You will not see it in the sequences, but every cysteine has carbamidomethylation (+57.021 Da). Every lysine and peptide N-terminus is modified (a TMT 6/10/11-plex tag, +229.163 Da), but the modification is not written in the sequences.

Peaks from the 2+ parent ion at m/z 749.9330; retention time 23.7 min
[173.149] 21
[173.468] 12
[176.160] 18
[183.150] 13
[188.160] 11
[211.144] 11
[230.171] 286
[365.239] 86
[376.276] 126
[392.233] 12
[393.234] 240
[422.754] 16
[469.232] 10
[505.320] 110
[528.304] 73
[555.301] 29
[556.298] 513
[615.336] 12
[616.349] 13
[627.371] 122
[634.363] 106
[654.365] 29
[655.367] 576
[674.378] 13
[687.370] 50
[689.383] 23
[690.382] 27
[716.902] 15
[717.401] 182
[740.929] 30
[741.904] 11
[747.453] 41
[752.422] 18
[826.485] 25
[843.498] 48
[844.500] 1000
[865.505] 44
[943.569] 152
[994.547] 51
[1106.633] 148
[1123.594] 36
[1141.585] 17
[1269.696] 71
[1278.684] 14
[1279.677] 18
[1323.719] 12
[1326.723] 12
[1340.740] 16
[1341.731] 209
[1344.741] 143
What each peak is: 376.276 (y1 +K), 505.320 (y2 +E), 634.363 (y3 +E), 747.453 (y4 +I), 844.500 (y5 +P), 422.754 (y5 2+), 943.569 (y6 +V), 1106.633 (y7 +Y), 393.234 (b1 +Y), 556.298 (b2 +Y), 655.367 (b3 +V), 752.422 (b4 +P), 865.505 (b5 +I), 994.547 (b6 +E), 1123.594 (b7 +E), 616.349 (y3-H2O), 826.485 (y5-H2O), 365.239 (a1), 528.304 (a2), 627.371 (a3), 740.929 (precursor-H2O 2+), 183.150 (internal PI-CO), 211.144 (internal PI), 469.232 (internal PIEE), 230.171 (intact tag)
Candidates, best first:
  YYVPIEEK (very strong)
Theoretical neutral mass: 1497.8485 Da
Matched intensity: 79%
Cleavages seen: 7 of 7
Organism: Chlamydomonas reinhardtii

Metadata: The sample derives from Chlamydomonas reinhardtii. Proteins were subjected to digestion with trypsin. Measured on Orbitrap Fusion (HCD).